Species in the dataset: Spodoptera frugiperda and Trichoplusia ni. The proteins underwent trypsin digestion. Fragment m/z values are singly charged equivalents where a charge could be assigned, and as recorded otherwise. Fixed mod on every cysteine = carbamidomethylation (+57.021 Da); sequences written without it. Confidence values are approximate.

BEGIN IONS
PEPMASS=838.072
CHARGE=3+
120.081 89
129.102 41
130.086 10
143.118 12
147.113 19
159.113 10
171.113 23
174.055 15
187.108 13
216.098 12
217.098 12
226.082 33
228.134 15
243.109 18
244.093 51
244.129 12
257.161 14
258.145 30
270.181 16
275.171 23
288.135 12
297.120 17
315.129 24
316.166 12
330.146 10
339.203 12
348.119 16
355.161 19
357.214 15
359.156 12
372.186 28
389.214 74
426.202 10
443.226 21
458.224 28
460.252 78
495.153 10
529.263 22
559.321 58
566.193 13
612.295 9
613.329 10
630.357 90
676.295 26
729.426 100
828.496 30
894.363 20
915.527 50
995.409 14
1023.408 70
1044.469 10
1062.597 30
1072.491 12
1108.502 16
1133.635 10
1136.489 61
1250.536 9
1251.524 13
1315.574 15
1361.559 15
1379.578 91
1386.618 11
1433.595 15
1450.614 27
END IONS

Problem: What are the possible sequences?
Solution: KDDVAM[+15.9949]W[+31.9898]EINEAFSVVAVANQK (probable)

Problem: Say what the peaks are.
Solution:
120.081	F immonium
129.102	y1-H2O
130.086	y1-NH3
143.118	int(VA-CO)
147.113	y1
159.113	int(SV-CO)
171.113	int(VA)
187.108	int(SV)
216.098	int(NE-CO)
226.082	int(NE-H2O)
228.134	int(IN)
243.109	int(NQ)
244.093	int(NE)
244.129	b2
257.161	y2-H2O
258.145	y2-NH3
270.181	int(VVA)
275.171	y2
297.120	int(NEA-H2O)
315.129	int(NEA)
348.119	int(W[+31.9898]E)
357.214	int(SVVA)
359.156	b3
372.186	y3-NH3
389.214	y3
443.226	y4-NH3
458.224	b4
460.252	y4
495.153	int(M[+15.9949]W[+31.9898]E)
529.263	b5
559.321	y5
566.193	int(AM[+15.9949]W[+31.9898]E)
612.295	b6-CH4SO
613.329	y6-NH3
630.357	y6
676.295	b6
729.426	y7
828.496	y8
894.363	b7
915.527	y9
995.409	a8
1023.408	b8
1062.597	y10
1072.491	b9-CH4SO
1108.502	a9
1133.635	y11
1136.489	b9
1250.536	b10
1315.574	b11-CH4SO
1361.559	b11-H2O
1379.578	b11
1386.618	b12-CH4SO
1433.595	b12-NH3
1450.614	b12

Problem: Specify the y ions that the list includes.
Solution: y1, y2, y3, y4, y5, y6, y7, y8, y9, y10 and y11.

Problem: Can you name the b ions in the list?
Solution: b2, b3, b4, b5, b6, b7, b8, b9, b10, b11 and b12.